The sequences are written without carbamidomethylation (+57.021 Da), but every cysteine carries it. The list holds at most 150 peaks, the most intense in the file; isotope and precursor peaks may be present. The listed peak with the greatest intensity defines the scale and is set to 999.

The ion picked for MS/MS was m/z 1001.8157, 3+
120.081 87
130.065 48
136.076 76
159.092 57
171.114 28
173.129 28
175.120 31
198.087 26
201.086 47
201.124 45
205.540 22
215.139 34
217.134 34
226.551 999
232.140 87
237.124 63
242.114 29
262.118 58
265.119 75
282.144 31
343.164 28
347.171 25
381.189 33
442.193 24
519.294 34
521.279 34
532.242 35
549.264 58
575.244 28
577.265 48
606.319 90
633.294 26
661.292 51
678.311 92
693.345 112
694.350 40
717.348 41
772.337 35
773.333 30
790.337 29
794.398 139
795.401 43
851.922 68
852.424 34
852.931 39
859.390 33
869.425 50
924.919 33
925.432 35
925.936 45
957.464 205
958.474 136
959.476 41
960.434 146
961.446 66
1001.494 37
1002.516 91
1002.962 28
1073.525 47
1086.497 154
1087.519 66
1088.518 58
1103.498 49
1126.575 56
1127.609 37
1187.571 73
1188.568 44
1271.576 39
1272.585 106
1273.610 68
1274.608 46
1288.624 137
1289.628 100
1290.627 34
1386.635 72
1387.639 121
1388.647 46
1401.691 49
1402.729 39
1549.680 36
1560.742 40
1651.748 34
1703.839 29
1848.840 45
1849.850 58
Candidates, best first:
  GFGFVTYSSGLEAQSAITNLNEQELDGR	0.90
PTMs: none; Calculated monoisotopic mass: 3002.4258 Da; Explained intensity: 20%; Bonds covered: 11 of 27; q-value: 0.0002; Source protein: RRM domain-containing protein (FOMPIDRAFT_1022753, S8FWH4); Protein positions: 45-72; Neutral mass: 3002.425 Da; Order not fixed by the main ion series: G1-G3, F4-S8, S9-A16, N21-E22, Q23-L25
Fragment ions:
mz,ion
175.120,y1+
232.140,y2+
347.171,y3+
717.348,y6+
960.434,y8+
1073.525,y9+
1187.571,y10+
1288.624,y11+
1401.691,y12+
262.118,b3+
859.390,b8+
1271.576,y11-NH3+
120.081,imm. F
136.076,imm. Y
961.446,y8+ isotope
1188.568,y10+ isotope
1289.628,y11+ isotope
1290.627,y11+ 2nd isotope

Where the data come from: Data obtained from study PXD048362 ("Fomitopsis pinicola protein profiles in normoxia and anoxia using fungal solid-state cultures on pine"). The material is from Fomitopsis pinicola. Proteins run briefly into SDS-PAGE, excised as a single band, trypsin digested; peptides analysed by LC-MS/MS on an Orbitrap (Q-Exactive HF / Exploris 480). enzyme=trypsin. The spectra were recorded on Orbitrap Exploris 480.